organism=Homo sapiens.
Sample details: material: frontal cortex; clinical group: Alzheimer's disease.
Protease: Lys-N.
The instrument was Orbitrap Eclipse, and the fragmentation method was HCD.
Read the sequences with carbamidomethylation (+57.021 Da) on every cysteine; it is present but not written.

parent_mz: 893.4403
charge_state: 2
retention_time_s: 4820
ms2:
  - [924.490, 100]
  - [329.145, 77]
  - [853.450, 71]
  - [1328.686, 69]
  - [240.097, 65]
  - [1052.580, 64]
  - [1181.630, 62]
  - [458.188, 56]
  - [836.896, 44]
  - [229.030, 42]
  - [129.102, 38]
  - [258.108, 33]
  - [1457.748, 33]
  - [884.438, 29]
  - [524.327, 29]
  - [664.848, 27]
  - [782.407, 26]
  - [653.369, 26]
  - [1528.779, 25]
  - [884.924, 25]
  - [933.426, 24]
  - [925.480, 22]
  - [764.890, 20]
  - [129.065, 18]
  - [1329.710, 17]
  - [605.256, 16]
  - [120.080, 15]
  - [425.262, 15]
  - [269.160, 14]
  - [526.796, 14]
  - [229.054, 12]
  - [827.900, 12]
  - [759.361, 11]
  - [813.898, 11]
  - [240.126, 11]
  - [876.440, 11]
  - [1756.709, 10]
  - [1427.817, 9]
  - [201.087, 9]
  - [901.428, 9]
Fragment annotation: 120.08 imm(F) | 201.09 AE internal | 240.10 b2-H2O | 258.11 b2 | 269.16 y2 | 329.15 b3 | 425.26 y3 | 458.19 b4 | 524.33 y4 | 526.80 y9++ | 605.26 b5 | 653.37 y5 | 664.85 y11++ | 759.36 b13++ | 764.89 y13++ | 782.41 y6 | 827.90 b14++ | 853.45 y7 | 884.44 precursor-H2O++ | 884.92 precursor-NH3++ | 924.49 y8 | 933.43 b8 | 1052.58 y9 | 1181.63 y10 | 1328.69 y11 | 1457.75 y12 | 1528.78 y13
Interpretation: [Acetyl]-SQAEFEKAAEEVRHL
Certainty: very high, 99%
Modified residues: acetylation on the N-terminus
Error: -1.8 ppm
Bond coverage: 13 of 14
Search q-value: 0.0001
Source protein: Acyl-CoA-binding protein (DBI, P07108)
Residues whose order the peaks leave open: S1-Q2